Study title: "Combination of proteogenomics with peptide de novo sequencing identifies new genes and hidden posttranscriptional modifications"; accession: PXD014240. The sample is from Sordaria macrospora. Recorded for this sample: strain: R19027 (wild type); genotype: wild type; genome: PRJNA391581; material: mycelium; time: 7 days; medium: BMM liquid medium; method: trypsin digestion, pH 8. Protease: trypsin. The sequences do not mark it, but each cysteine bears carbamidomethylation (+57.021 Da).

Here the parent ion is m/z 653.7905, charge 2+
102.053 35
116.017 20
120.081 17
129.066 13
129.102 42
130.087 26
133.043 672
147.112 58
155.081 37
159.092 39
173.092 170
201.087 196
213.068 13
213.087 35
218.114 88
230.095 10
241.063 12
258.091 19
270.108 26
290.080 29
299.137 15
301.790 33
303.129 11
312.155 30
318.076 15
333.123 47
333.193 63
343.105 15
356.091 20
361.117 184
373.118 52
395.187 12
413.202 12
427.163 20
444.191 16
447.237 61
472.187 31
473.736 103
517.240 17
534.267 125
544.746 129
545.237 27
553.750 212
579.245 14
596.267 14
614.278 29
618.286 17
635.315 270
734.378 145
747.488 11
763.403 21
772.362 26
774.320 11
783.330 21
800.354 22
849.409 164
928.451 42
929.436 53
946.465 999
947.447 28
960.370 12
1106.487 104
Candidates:
  AECPDVTSNWK (very high)
Modified residues: only the fixed ones
Mass error: +0.4 ppm
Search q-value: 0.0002
Protein's organism: Sordaria macrospora
Measured neutral mass: 1305.566 Da
Order taken from the database: A1-E2
Peak labels: 129.102 -> y1-18 | 130.087 -> y1-17 | 133.043 -> imm. C(cam) | 147.112 -> y1 | 159.092 -> imm. W | 173.092 -> a2 | 201.087 -> b2 | 213.087 -> int PD | 230.095 -> int CP-28 | 258.091 -> int CP | 290.080 -> int EC | 303.129 -> int TSN | 312.155 -> int PDV | 333.123 -> a3 | 333.193 -> y2 | 343.105 -> b3-18 | 361.117 -> b3 | 373.118 -> int CPD | 413.202 -> int PDVT | 447.237 -> y3 | 472.187 -> int CPDV | 473.736 -> y8(2+) | 517.240 -> y4-17 | 534.267 -> y4 | 544.746 -> y9-18(2+) | 545.237 -> y9-17(2+) | 553.750 -> y9(2+) | 614.278 -> int PDVTSN | 618.286 -> y5-17 | 635.315 -> y5 | 734.378 -> y6 | 849.409 -> y7 | 928.451 -> y8-18 | 929.436 -> y8-17 | 946.465 -> y8 | 1106.487 -> y9